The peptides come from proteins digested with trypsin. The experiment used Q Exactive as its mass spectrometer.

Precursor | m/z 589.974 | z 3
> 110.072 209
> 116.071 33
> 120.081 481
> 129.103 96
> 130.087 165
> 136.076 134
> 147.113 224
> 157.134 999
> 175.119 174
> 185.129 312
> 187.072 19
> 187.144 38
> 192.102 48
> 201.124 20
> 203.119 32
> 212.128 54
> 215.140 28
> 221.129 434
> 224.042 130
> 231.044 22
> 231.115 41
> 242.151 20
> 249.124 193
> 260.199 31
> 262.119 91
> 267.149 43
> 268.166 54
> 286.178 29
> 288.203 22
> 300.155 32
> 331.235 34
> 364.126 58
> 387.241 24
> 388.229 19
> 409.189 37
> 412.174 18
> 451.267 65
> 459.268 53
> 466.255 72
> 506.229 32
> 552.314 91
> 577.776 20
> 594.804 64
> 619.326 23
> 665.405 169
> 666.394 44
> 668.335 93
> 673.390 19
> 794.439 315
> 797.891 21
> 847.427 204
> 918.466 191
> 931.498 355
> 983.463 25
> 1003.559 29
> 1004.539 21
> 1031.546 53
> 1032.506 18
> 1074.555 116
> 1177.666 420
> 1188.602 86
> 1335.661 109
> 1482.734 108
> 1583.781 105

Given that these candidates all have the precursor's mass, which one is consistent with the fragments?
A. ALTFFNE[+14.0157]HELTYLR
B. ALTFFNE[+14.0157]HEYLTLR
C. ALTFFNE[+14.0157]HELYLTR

Choose A, ALTFFNE[+14.0157]HELTYLR.

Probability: 90%
Annotation: 175.119: y1, 288.203: y2, 451.267: y3, 552.314: y4, 665.405: y5, 794.439: y6, 931.498: y7, 466.255: y7^2+, 1074.555: y8, 1188.602: y9, 594.804: y9^2+, 1335.661: y10, 668.335: y10^2+, 1482.734: y11, 1583.781: y12, 185.129: b2, 286.178: b3, 268.166: b3-H2O, 157.134: a2, 187.144: int. LT-CO, 215.140: int. LT, 221.129: int. TF-CO, 231.115: int. TF-H2O, 249.124: int. TF, 262.119: int. FN, 409.189: int. FFN, 110.072: immonium H, 120.081: immonium F, 136.076: immonium Y